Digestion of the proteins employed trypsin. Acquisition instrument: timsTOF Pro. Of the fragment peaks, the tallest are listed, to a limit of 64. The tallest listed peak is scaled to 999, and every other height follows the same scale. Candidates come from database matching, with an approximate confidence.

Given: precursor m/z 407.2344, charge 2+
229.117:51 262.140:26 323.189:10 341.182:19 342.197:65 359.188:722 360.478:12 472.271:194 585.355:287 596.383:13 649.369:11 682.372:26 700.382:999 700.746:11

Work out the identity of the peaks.
229.117 b2, 262.140 y2, 341.182 y3-H2O, 342.197 b3, 359.188 y3, 472.271 y4, 585.355 y5, 682.372 y6-H2O, 700.382 y6

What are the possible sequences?
IDIIPDK
Confidence: high, 99%